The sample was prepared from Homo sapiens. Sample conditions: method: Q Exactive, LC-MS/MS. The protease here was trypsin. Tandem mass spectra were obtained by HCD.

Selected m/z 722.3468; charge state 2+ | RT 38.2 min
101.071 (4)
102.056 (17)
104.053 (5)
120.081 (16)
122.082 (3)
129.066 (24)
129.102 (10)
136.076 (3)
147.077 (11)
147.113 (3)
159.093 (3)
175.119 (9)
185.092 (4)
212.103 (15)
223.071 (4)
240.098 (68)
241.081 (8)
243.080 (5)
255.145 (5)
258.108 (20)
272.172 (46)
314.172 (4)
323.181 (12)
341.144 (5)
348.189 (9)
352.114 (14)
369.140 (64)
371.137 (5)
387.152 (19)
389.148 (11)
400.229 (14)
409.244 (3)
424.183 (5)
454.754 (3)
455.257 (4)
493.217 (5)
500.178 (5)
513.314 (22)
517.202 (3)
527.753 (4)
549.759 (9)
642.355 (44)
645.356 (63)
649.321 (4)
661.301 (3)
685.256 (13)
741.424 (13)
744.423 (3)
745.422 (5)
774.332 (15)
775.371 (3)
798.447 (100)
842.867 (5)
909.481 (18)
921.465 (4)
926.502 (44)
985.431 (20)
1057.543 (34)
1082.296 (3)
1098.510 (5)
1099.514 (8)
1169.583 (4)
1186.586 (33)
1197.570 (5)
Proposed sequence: EQEMQGVELQPR - 99%
Formula: C59H98N18O22S; Protein's organism: Homo sapiens; Observed mass: 1442.679 Da; Residues the ladder does not order: E1-Q2
Fragment matches:
101.071 (4) <Imm-Q>
102.056 (17) <a1>
104.053 (5) <Imm-M>
120.081 (16) <unassigned>
122.082 (3) <unassigned>
129.066 (24) <unassigned>
129.102 (10) <unassigned>
136.076 (3) <unassigned>
147.077 (11) <unassigned>
147.113 (3) <unassigned>
159.093 (3) <unassigned>
175.119 (9) <y1>
185.092 (4) <unassigned>
212.103 (15) <unassigned>
223.071 (4) <unassigned>
240.098 (68) <b2-H2O>
241.081 (8) <b2-NH3>
243.080 (5) <unassigned>
255.145 (5) <y2-NH3>
258.108 (20) <b2>
272.172 (46) <y2>
314.172 (4) <unassigned>
323.181 (12) <unassigned>
341.144 (5) <unassigned>
348.189 (9) <unassigned>
352.114 (14) <unassigned>
369.140 (64) <b3-H2O>
371.137 (5) <int QEM-H2O>
387.152 (19) <b3>
389.148 (11) <int QEM>
400.229 (14) <y3>
409.244 (3) <unassigned>
424.183 (5) <unassigned>
454.754 (3) <y8-H2O^2+>
455.257 (4) <y8-H2O^2+ 13C>
493.217 (5) <unassigned>
500.178 (5) <b4-H2O>
513.314 (22) <y4>
517.202 (3) <unassigned>
527.753 (4) <unassigned>
549.759 (9) <unassigned>
642.355 (44) <y5>
645.356 (63) <unassigned>
649.321 (4) <unassigned>
661.301 (3) <unassigned>
685.256 (13) <b6-H2O>
741.424 (13) <y6>
744.423 (3) <unassigned>
745.422 (5) <unassigned>
774.332 (15) <unassigned>
775.371 (3) <unassigned>
798.447 (100) <y7>
842.867 (5) <unassigned>
909.481 (18) <y8-NH3>
921.465 (4) <unassigned>
926.502 (44) <y8>
985.431 (20) <unassigned>
1057.543 (34) <y9>
1082.296 (3) <unassigned>
1098.510 (5) <unassigned>
1099.514 (8) <unassigned>
1169.583 (4) <unassigned>
1186.586 (33) <y10>
1197.570 (5) <unassigned>